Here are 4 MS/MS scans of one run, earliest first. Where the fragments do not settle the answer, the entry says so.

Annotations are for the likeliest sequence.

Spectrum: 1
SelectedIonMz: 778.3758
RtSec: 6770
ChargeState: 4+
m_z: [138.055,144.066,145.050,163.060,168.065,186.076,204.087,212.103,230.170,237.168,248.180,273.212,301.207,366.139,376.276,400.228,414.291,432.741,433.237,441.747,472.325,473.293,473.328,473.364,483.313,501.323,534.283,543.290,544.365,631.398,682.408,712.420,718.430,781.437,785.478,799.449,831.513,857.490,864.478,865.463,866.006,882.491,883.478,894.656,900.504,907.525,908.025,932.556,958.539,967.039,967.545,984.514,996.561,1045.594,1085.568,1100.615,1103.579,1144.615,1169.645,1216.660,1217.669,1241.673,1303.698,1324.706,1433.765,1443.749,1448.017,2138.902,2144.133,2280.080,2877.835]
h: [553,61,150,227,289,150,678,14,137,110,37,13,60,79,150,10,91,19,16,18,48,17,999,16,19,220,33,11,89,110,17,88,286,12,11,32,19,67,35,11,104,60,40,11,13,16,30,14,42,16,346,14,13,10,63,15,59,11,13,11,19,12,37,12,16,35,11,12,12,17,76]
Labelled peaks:
mz,ion
138.055,HexNAc fragment oxonium
144.066,HexNAc fragment oxonium
168.065,HexNAc-2H2O oxonium
186.076,HexNAc-H2O oxonium
204.087,HexNAc oxonium
212.103,internal PN
230.170,cleaved tag
237.168,y(2)²⁺
273.212,a(1)
301.207,b(1)
366.139,HexHexNAc oxonium
376.276,y(1)
414.291,b(2)
473.328,y(2)
483.313,b(3)-H2O
501.323,b(3)
544.365,y(3)
631.398,y(4)
712.420,b(5)
718.430,y(5)
781.437,b(6)-H2O
799.449,b(6)
831.513,y(6)
866.006,Y0²⁺
882.491,b(7)-H2O
883.478,b(7)-NH3
900.504,b(7)
932.556,y(7)
967.545,Y1²⁺
996.561,b(8)-NH3
1100.615,b(9)
1169.645,b(10)-H2O
Proposed peptide: (tmt)-ALSPN(HexNAc2Hex6)STISSAPK(tmt) picked at isotope +1 (90%)
Share of listed intensity explained: 79%
Protein: SUN domain-containing protein 2 (SUN2, Q9UH99)
Protein positions: 632-644
Stretches of unproven order: P4-N5

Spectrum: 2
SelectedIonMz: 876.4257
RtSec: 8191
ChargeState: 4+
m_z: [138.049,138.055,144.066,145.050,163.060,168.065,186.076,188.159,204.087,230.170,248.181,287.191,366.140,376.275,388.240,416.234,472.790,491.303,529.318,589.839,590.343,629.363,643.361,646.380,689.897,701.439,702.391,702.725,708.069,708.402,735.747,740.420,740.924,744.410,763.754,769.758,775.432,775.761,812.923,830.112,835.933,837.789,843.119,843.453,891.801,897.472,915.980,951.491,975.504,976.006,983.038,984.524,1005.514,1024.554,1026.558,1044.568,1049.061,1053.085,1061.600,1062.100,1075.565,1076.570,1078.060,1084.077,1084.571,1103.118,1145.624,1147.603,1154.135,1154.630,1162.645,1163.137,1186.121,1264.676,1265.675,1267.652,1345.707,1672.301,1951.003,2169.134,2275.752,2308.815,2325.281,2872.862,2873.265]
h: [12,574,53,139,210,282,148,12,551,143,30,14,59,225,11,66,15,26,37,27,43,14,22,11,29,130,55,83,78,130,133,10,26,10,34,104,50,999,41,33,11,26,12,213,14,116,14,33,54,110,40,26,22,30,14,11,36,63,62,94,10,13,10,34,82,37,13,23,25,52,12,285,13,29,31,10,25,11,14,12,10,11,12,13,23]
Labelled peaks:
mz,ion
138.055,HexNAc fragment oxonium
144.066,HexNAc fragment oxonium
168.065,HexNAc-2H2O oxonium
186.076,HexNAc-H2O oxonium
204.087,HexNAc oxonium
230.170,cleaved tag
287.191,b(1)
366.140,HexHexNAc oxonium
376.275,y(1)
388.240,a(2)
416.234,b(2)
472.790,y(6)²⁺
491.303,y(2)
529.318,b(3)
589.839,y(8)²⁺
590.343,y(8)²⁺ isotope
643.361,b(4)
646.380,y(9)²⁺
689.897,y(10)²⁺
701.439,y(4)
708.069,Y0³⁺
708.402,Y0³⁺ isotope
740.420,y(11)²⁺
740.924,y(11)²⁺ isotope
744.410,b(5)
775.761,Y1³⁺
843.453,Y2³⁺
897.472,Y3³⁺
951.491,Y4³⁺
1005.514,Y5³⁺
1061.600,Y0²⁺
1062.100,Y0²⁺ isotope
1163.137,Y1²⁺
1264.676,Y2²⁺
1345.707,Y3²⁺
2325.281,Y1
Proposed peptide: (tmt)-GELN(HexNAc2Hex6)TSIFSSRPIDK(tmt) picked at isotope +2 (90%)
Share of listed intensity explained: 71%
Protein: Prenylcysteine oxidase 1 (PCYOX1, Q9UHG3)
Protein positions: 350-364
Stretches of unproven order: F8-S9, S10-R11, P12-I13

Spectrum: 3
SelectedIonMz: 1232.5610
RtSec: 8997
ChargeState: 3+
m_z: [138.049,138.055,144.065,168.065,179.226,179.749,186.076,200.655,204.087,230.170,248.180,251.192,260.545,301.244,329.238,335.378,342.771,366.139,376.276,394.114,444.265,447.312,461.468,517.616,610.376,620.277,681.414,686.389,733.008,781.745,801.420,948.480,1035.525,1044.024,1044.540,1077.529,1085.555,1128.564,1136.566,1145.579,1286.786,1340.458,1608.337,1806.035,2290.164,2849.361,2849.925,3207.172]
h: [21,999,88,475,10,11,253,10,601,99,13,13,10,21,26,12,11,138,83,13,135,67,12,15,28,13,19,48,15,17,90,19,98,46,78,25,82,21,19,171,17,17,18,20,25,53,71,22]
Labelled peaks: none made
Proposed peptide: unidentified

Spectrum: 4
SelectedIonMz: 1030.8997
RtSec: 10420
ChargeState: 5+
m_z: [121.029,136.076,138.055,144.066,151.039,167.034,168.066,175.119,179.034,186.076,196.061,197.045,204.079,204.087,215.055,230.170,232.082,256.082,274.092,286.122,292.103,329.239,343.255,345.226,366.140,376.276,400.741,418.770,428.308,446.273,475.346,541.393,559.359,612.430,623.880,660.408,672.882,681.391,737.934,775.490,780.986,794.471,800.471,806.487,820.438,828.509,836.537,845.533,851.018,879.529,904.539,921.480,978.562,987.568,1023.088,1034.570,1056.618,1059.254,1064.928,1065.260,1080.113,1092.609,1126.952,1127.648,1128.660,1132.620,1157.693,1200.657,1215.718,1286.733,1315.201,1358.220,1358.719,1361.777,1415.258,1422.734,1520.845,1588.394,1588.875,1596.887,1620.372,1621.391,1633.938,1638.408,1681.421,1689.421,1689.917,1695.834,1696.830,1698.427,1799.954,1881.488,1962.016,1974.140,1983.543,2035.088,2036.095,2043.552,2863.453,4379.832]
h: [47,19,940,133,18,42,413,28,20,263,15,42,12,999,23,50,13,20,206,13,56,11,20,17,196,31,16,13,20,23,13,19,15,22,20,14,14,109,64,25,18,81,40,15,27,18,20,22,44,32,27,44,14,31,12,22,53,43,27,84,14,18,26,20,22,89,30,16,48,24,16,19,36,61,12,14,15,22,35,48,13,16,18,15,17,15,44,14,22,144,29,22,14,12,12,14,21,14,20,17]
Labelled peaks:
mz,ion
138.055,HexNAc fragment oxonium
144.066,HexNAc fragment oxonium
168.066,HexNAc-2H2O oxonium
175.119,y(1)
186.076,HexNAc-H2O oxonium
204.087,HexNAc oxonium
230.170,cleaved tag
343.255,b(1)
345.226,y(3)
366.140,HexHexNAc oxonium
418.770,b(5)²⁺
446.273,y(4)
559.359,y(5)
623.880,b(9)²⁺
660.408,y(6)
672.882,b(10)-NH3²⁺
681.391,b(10)²⁺
737.934,b(11)²⁺
794.471,b(12)²⁺
820.438,y(7)
836.537,b(5)
851.018,b(13)²⁺
879.529,b(14)²⁺
921.480,y(8)
978.562,b(16)-H2O²⁺
987.568,b(16)²⁺
1023.088,b(17)²⁺
1034.570,y(9)
1064.928,Y0³⁺
1065.260,Y0³⁺ isotope
1080.113,b(18)²⁺
1127.648,b(19)-H2O²⁺
1132.620,Y1³⁺
1361.777,b(10)
1596.887,Y0²⁺
1698.427,Y1²⁺
1799.954,Y2²⁺
1962.016,Y4²⁺
1974.140,b(16)
Proposed peptide: (tmt)-LSLHRPALEDLLLGSEANLTC(cam)TLTGLR carrying about 1956 Da of N-glycan of unsettled composition, taking the precursor as the M+2 isotope peak (90%)

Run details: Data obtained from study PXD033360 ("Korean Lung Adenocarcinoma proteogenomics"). The sample material stems from Homo sapiens. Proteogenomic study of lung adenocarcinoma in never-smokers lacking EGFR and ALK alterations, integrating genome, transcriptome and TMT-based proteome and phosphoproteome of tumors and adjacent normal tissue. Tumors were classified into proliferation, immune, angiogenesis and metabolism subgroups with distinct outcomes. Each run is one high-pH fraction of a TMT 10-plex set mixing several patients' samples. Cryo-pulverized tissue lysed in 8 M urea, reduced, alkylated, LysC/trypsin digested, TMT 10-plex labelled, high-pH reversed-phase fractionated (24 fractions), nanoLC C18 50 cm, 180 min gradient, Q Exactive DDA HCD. The sample: material: lung tissue; clinical group: never-smoker lung adenocarcinoma without EGFR or ALK alteration; extract: tryptic peptides, high-pH reversed-phase fraction, global proteome; fraction: 23. Enzyme used for proteolysis: trypsin. Mass spectrometer Q Exactive, fragmentation HCD.